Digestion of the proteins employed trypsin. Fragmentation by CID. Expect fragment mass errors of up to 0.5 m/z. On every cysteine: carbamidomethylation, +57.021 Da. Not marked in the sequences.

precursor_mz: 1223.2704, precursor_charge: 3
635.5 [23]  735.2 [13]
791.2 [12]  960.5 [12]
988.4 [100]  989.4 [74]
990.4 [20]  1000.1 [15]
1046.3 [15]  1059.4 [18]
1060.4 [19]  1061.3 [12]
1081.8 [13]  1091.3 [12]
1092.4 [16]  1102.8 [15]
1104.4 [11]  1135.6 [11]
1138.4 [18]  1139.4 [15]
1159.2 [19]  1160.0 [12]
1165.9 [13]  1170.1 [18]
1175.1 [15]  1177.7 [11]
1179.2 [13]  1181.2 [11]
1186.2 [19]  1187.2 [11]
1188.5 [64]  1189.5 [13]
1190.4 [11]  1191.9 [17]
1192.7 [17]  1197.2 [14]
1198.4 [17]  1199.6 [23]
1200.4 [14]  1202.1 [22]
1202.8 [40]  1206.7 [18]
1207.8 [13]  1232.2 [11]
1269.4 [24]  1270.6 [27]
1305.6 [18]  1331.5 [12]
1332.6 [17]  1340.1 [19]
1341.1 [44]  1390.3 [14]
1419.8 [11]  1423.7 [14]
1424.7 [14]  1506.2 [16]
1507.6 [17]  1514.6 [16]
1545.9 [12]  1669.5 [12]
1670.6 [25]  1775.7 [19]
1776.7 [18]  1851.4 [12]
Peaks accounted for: {"735.2": "y6", "988.4": "y9 +PGV", "1059.4": "y10 +A", "1269.4": "y12 +PL", "635.5": "y12++", "1000.1": "y18++", "1081.8": "y19++ +Y", "1188.5": "y22++ +GGV", "1670.6": "y31++", "1091.3": "b10", "1669.5": "b16", "1135.6": "b21++", "1341.1": "b25++", "989.4": "y9 isotope"}
Interpretation: NTIFTNVAETSDGGVYWEGIDEPLAPGVTITSWK - 90%
Mods: none
Monoisotopic mass: 3666.7730 Da
Bond coverage: 10 of 33
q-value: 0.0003
Precursor neutral mass: 3666.789 Da
Stretches of unproven order: N1-I3, F4-T10, S11-D12, G13-V15, W17-D21, P23-L24, P26-V28, T29-K34